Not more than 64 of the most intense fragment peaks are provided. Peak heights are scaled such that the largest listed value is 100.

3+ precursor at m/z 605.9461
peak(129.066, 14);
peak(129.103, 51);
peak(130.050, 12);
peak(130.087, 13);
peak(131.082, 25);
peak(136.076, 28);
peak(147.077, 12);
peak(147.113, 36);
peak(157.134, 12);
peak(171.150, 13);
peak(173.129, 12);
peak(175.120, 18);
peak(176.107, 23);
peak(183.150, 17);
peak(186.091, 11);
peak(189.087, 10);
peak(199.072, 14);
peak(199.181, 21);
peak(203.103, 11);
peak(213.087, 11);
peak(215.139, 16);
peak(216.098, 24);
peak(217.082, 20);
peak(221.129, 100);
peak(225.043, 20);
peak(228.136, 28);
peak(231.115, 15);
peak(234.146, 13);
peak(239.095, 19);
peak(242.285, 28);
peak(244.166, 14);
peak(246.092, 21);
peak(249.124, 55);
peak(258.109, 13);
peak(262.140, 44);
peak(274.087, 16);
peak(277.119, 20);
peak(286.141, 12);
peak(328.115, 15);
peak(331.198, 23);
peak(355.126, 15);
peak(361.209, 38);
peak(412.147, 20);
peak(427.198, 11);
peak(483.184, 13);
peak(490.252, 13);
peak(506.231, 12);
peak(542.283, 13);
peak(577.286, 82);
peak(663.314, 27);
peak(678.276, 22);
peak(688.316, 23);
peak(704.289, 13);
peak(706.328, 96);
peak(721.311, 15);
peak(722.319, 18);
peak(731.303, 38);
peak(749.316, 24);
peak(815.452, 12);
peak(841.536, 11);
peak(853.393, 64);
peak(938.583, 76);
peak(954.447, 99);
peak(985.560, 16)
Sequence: FTEQGDAITFESEVDK
Reliability: 0.99
Elemental formula: C79H118N18O31
Monoisotopic mass: 1814.8210 Da
Mass error: -2.5 ppm
Bonds covered: 12 of 15
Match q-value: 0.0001
Neutral mass: 1814.816 Da
Interpreted peaks:
221.129 → a2
954.447 → y8
706.328 → y6
577.286 → y5
853.393 → y7
249.124 → b2
129.103 → y1-H2O
262.140 → y2
731.303 → b7-H2O
361.209 → y3
147.113 → y1
749.316 → b7
688.316 → y6-H2O
678.276 → b6
217.082 → internal ES
277.119 → internal FE
215.139 → internal IT
231.115 → b2-H2O
199.072 → internal ES-H2O
130.087 → y1-NH3
490.252 → y4
258.109 → internal EQ
506.231 → b4
427.198 → y7^2+
189.087 → internal ES-CO

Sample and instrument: Sample details: organism: Arabidopsis thaliana; strain: Columbia; material: submerged culture medium; genotype: wild type; medium: B5 liquid medium with 1% sucrose; extract: Lys-C/trypsin digest. Digested with trypsin. Fragmentation by HCD; spectra measured on Q Exactive.